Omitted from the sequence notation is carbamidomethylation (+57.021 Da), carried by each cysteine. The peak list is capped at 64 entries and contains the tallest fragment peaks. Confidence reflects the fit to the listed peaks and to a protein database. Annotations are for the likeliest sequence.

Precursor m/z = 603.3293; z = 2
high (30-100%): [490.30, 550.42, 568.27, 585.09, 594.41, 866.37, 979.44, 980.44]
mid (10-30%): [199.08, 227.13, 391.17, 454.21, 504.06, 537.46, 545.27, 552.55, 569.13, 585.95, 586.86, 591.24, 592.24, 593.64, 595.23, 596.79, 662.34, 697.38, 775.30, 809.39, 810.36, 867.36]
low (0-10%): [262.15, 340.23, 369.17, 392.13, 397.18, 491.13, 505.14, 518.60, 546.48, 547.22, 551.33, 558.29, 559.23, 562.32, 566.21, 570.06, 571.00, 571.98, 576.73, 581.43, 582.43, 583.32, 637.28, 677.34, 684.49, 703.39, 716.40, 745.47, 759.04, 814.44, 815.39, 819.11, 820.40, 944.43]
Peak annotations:
y_2 +SR 262.15
y_3 +E 391.17
y_4 +V 490.30
y_5 +F 637.28
y_7 +GD 809.39
y_8 +G 866.37
y_9 +I 979.44
b_2 +LL 227.13
b_3 +I 340.23
b_4 +G 397.18
b_5 +G 454.21
b_7 +DF 716.40
b_8 +V 815.39
b_9 +E 944.43
a_2 199.08
a_4 369.17
precursor-H2O^2 594.41
y_4 isotope 491.13
y_8 isotope 867.36
y_9 isotope 980.44
Peptide matches:
1) LLIGGDFVESR [confident]
Formula: C54H88N14O17
Calculated mass: 1204.6452 Da
Intensity explained: 50%
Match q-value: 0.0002
Observed mass: 1204.644 Da

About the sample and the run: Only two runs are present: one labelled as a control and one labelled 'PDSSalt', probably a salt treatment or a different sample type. Proteolysis: trypsin. The spectra were recorded with CID fragmentation. Fragment masses are of low resolution, good to about 0.5 m/z.